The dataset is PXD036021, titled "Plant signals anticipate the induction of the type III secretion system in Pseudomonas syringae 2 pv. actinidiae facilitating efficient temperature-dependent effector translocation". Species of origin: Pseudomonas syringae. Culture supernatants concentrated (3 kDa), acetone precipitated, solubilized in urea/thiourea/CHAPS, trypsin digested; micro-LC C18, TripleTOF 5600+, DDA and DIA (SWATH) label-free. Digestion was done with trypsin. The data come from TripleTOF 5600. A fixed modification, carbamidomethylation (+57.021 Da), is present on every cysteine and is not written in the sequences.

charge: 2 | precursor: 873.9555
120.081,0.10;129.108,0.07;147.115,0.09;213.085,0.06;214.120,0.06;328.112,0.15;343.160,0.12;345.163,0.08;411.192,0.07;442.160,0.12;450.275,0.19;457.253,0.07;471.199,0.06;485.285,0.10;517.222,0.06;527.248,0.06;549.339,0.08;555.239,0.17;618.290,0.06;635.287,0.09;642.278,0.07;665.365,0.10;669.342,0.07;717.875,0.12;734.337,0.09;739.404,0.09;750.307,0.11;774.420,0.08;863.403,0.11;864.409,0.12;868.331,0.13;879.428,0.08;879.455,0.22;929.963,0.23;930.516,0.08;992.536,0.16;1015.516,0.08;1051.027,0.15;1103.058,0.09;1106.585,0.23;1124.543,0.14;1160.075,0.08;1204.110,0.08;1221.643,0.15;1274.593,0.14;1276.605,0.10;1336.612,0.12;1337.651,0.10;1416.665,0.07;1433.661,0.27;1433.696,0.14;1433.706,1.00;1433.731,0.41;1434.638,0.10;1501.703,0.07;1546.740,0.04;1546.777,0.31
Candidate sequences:
1. LSLPDDNLSQDVFGVK (prob. 0.99)
Monoisotopic mass: 1745.8836 Da | Precursor mass error: +7.4 ppm | Intensity explained: 32% | Measured neutral mass: 1745.896 Da
Fragment annotation: 120.081 is F immonium, 147.115 is y1, 328.112 is internal-PDD, 343.160 is internal-DNL, 442.160 is internal-PDDN, 450.275 is y4, 549.339 is y5, 555.239 is internal-PDDNL, 774.420 is y7-H2O, 879.455 is y8, 992.536 is y9, 1106.585 is y10, 1336.612 is y12, 1416.665 is y13-NH3, 1433.696 is y13, 1501.703 is b14, 1546.777 is y14